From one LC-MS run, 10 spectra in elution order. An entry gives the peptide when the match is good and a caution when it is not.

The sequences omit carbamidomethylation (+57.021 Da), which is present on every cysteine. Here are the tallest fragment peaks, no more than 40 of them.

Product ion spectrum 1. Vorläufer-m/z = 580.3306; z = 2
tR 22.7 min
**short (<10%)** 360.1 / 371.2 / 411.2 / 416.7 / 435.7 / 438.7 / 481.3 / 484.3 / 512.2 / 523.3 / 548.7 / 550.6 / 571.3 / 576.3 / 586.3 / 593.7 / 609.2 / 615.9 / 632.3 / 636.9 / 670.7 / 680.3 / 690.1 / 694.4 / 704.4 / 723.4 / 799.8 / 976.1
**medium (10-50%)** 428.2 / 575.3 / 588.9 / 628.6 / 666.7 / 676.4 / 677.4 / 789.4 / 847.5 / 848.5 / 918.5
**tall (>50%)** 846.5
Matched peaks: 371.2 [b3], 411.2 [y4-NH3], 428.2 [y4], 484.3 [b4], 571.3 [precursor-H2O^2], 575.3 [y5], 576.3 [y5+i], 676.4 [y6], 704.4 [a6], 789.4 [y7], 846.5 [y8], 847.5 [y8+i]
Potential peptides:
- K[GG]AGLTFPVGR (0.99)
Theoretical neutral mass: 1158.6509 Da | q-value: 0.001

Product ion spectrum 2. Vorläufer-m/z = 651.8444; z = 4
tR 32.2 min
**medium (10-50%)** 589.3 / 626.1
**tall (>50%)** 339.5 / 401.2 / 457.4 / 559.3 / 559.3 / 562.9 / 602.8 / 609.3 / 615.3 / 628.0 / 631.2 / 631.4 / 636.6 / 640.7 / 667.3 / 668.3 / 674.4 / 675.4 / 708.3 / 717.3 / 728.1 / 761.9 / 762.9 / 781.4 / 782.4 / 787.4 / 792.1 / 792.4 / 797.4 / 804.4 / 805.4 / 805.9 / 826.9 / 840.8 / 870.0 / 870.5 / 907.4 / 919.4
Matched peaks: 559.3 [y5], 602.8 [y11^2], 615.3 [b5], 636.6 [b11^2], 667.3 [y12^2], 674.4 [y6], 675.4 [y6+i], 717.3 [y13^2], 781.4 [y14^2], 787.4 [y7]
Potential peptides:
- TLTGK[GG]TITLEVESNDTIDNVKAK (0.90)
Theoretical neutral mass: 2603.3654 Da | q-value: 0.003

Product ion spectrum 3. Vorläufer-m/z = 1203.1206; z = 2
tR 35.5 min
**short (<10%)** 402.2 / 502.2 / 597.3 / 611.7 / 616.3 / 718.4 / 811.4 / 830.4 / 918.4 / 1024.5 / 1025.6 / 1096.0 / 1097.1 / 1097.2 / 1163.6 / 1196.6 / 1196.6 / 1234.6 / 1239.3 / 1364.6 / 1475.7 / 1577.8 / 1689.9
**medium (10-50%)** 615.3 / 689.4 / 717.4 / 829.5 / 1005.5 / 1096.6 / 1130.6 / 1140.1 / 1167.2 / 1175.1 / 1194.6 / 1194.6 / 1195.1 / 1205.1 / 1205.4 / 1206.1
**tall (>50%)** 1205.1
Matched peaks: 597.3 [b5-H2O], 615.3 [b5], 689.4 [y6], 811.4 [b7-H2O], 829.5 [b7], 830.4 [b7+i], 918.4 [y8], 1005.5 [y9], 1096.6 [y19^2], 1195.1 [precursor-NH3^2], 1475.7 [y13], 1689.9 [y15]
Potential peptides:
- TLTGK[GG]TITLEVESNDTIDNVK (0.90)
Theoretical neutral mass: 2404.2333 Da | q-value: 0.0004

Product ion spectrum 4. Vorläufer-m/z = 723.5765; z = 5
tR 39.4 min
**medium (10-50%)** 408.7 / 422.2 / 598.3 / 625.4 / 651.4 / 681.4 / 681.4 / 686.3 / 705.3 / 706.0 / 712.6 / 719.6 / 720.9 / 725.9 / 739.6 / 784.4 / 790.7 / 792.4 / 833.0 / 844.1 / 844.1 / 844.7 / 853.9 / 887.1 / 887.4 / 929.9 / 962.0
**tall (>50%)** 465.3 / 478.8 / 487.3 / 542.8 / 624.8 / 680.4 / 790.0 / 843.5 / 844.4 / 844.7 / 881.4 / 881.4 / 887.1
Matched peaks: 680.4 [b5], 681.4 [b5+i], 843.5 [b6], 844.4 [y22^3 or b21^3], 962.0 [y17^2 or b24^3]
Potential peptides:
- RPIK[GG]AYLQYGCLNLDKPSNPSSHEVVSWLK (0.85)
Theoretical neutral mass: 3612.8511 Da | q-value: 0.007

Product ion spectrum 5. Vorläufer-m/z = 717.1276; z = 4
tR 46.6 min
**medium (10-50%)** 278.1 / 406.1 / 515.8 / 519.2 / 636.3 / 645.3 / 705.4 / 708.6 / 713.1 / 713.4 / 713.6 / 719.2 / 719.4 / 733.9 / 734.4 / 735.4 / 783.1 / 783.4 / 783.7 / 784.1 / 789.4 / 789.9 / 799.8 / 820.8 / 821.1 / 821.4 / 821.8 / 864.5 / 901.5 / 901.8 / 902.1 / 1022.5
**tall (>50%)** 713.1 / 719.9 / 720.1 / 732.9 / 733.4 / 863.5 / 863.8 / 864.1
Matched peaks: 278.1 [b2], 406.1 [b3], 515.8 [b8^2], 519.2 [b4], 732.9 [y13^2], 783.4 [y20^3], 789.4 [y14^2], 820.8 [y21^3], 863.8 [y22^3], 901.5 [b7], 1022.5 [y8]
Potential peptides:
- YNQLIRIEEELGGEAKWTTAM[Oxidation]LRK (0.90)
Theoretical neutral mass: 2864.4855 Da | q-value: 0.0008

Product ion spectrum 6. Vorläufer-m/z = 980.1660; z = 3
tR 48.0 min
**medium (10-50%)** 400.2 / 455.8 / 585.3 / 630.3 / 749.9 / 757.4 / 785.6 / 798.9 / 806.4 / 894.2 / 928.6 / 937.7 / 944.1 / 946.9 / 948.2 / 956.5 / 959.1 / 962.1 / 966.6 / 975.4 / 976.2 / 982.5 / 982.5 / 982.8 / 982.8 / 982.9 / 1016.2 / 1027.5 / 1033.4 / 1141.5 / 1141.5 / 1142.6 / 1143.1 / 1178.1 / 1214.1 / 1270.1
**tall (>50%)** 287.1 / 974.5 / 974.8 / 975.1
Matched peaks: 287.1 [b3], 400.2 [b4], 585.3 [b6], 749.9 [b15^2], 757.4 [b8], 785.6 [y21^3], 806.4 [b16^2], 956.5 [b18^2], 962.1 [y17-H2O^2], 974.5 [precursor-H2O^3], 1027.5 [y9], 1033.4 [b20^2], 1141.5 [y10], 1178.1 [y21^2], 1270.1 [y23^2]
Potential peptides:
- TNALNAATIQASKTIIWNGPM[Oxidation]GVFEM[Oxidation]K (0.90)
Theoretical neutral mass: 2937.4729 Da | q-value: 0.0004

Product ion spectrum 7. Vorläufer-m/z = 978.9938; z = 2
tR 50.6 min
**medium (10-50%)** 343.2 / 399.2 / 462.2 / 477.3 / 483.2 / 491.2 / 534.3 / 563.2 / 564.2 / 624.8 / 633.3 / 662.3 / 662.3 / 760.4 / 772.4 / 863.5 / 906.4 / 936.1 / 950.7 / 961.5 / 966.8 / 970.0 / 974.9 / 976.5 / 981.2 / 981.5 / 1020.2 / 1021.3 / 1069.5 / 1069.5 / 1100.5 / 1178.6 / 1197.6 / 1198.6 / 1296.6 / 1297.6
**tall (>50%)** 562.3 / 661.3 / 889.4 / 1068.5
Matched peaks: 399.2 [b4], 462.2 [y4], 491.2 [y9^2], 534.3 [a5], 562.3 [b5], 563.2 [y5], 633.3 [a6], 661.3 [b6], 662.3 [b6+i], 760.4 [b7], 863.5 [y8-NH3], 889.4 [b8], 970.0 [precursor-H2O^2], 976.5 [b9], 981.5 [y9], 1068.5 [y10], 1069.5 [y10+i], 1197.6 [y11], 1296.6 [y12]
Potential peptides:
- LGVEYVVESTGLFTEADK (0.90)
Theoretical neutral mass: 1955.9728 Da | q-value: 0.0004

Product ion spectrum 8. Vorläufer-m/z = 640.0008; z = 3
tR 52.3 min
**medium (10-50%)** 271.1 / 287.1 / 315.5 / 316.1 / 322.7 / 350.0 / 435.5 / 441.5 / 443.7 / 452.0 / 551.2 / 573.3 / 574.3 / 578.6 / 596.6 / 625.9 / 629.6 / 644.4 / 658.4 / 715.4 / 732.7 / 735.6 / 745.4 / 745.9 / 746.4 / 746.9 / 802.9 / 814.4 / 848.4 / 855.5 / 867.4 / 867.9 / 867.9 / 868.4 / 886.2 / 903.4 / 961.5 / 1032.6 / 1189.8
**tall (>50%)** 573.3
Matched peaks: nothing assigned
Potential peptides: none found

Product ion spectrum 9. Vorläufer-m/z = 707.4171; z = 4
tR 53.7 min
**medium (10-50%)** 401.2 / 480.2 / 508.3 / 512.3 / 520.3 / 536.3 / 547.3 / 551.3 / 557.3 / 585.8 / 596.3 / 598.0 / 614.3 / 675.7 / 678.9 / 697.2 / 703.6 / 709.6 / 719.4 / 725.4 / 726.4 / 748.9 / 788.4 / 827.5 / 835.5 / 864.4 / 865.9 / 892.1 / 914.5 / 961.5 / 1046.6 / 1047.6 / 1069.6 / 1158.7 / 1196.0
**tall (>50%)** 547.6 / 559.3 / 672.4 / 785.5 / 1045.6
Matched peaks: 508.3 [b11^2], 512.3 [b5], 536.3 [b12^2], 551.3 [b6-H2O], 557.3 [b18^3], 559.3 [y5], 585.8 [b13^2], 614.3 [b14^2], 672.4 [y6], 678.9 [b15^2], 719.4 [b22^3], 785.5 [y7], 835.5 [b18^2], 914.5 [y8], 1045.6 [y9], 1046.6 [y9+i], 1158.7 [y10]
Potential peptides:
- RGGKIGLFGGAGVGKTVLIMELINNIAK (0.90)
Theoretical neutral mass: 2825.6313 Da | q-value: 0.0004

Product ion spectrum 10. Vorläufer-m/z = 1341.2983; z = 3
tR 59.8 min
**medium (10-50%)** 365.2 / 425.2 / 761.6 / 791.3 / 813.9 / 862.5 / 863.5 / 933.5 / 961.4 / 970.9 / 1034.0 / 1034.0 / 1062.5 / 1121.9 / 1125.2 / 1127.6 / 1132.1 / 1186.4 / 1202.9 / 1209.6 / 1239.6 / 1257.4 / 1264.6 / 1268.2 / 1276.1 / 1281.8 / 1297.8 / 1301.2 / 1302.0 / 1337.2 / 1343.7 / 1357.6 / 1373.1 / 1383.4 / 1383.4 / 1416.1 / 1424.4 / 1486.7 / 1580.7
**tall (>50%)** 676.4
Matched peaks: 365.2 [y3], 676.4 [y6], 791.3 [y7], 862.5 [y8], 933.5 [y9], 961.4 [b9], 1034.0 [y20^2], 1062.5 [b10], 1424.4 [b26^2], 1580.7 [b30^2]
Potential peptides:
- WLGPFSEGSTPSYLTGEFPGDYGWDTAGLAADPITFAK (0.60)

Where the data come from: The sample material stems from Euglena gracilis. Euglena gracilis cells were grown aerobically in nitrogen-free medium and then shifted to sealed, dark, non-shaken anaerobic incubation for 2 days, to study metabolic adaptation to anoxia. Global proteome, phosphoproteome and ubiquitome were profiled with three biological replicates per condition; these runs are the ubiquitinome (K-GG enriched) set. Sample details: strain: NIES-48; material: cells; treatment: aerobic; medium: nitrogen-free modified Cramer-Myers medium pH 3.5; extract: K-epsilon-GG ubiquitin remnant peptide enrichment; method: timsTOF HT, 60 min gradient, DDA. The protease used was trypsin. Low-resolution MS/MS; allow 0.5 m/z on fragment masses.